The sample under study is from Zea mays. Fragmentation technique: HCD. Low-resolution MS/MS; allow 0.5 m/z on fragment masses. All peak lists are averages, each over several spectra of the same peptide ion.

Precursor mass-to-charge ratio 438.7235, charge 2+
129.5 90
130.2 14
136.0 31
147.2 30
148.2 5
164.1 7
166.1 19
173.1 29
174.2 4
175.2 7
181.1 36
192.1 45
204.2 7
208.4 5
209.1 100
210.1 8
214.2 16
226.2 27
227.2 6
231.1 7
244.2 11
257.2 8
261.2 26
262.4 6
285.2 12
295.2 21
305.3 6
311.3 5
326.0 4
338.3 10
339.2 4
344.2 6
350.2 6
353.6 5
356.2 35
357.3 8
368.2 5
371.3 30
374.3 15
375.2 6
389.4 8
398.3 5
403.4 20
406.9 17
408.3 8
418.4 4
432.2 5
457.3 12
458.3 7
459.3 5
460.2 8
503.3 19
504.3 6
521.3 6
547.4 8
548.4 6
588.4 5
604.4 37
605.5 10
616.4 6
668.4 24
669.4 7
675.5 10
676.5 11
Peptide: AHFM(+15.99)LNK
ID confidence: almost certain, 99%
Modifications: oxidation on M4
Elemental formula: C39H61N11O10S
Calculated monoisotopic mass: 875.4324 Da
Order not fixed by the main ion series: none
Labelled peaks:
y1 147.2
a2 181.1
b2 209.1
y2-NH3 244.2
y2 261.2
b3 356.2
y3 374.3
y6^2 403.4
b4 503.3
y4 521.3
b5 616.4
y5 668.4
y5 iso1 669.4